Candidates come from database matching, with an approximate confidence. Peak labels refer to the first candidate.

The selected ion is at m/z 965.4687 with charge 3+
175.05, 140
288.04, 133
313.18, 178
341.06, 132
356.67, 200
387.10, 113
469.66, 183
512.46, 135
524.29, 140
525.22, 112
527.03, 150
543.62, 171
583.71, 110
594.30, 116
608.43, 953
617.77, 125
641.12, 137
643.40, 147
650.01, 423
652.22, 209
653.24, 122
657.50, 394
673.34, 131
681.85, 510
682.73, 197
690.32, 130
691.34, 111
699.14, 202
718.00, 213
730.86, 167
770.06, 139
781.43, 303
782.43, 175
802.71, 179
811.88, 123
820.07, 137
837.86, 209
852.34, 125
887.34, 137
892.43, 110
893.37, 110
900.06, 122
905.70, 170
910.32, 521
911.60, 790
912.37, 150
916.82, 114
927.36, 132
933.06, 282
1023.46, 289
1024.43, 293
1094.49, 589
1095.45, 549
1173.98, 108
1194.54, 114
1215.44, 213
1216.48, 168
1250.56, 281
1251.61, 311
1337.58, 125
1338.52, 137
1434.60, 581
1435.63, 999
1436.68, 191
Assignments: y1 (175.05); y2 (288.04); b4-H3PO4^2+ (356.67); y3 (387.10); y9^2+ (512.46); y4 (524.29); b8-H3PO4^2+ (543.62); b9-H3PO4^2+ (608.43); b3 (643.40); y6 (652.22); b9^2+ (657.50); b10-H3PO4^2+ (681.85); y14^2+ (718.00); b10^2+ (730.86); y7 (781.43); y7 isotope (782.43); b14-H3PO4^2+ (852.34); b15-H3PO4^2+ (887.34); y8 (910.32); b15-H2O^2+ (927.36); precursor-H3PO4^3+ (933.06); y9 (1023.46); y10 (1094.49); b9-H3PO4 (1215.44); b9-H3PO4 isotope (1216.48); y12 (1250.56); y13 (1337.58); y14 (1434.60)
Top hit: [TMT6plex]-RQES[Phospho]SSSLEM[Oxidation]PSGVALEEGAHVLR
Conf.: 90%
Next best: n/a
Modifications: a TMT 6/10/11-plex tag on the N-terminus, phosphorylation on S4 and oxidation on M10
Molecular formula: C114[13C]4H198N34[15N]O45PS
Precursor mass error: -0.0 ppm
Bond coverage: 14 of 23
From protein: Trafficking protein particle complex subunit 10 (TRAPPC10, P48553)
Species: Homo sapiens
Observed mass: 2893.384 Da
Residues whose order the peaks leave open: R1-E3, S4-E9, G13-V14, G19-A20

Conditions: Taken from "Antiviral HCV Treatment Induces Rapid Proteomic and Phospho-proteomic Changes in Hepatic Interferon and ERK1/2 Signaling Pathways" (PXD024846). organism=Homo sapiens. Sample conditions: material: liver biopsy; clinical group: chronic hepatitis C virus infection; treatment: before and after direct-acting antiviral therapy mixed in TMT plex. Measurements were performed with Orbitrap Fusion as the instrument. MS2 resolution: low (0.5 m/z tolerance).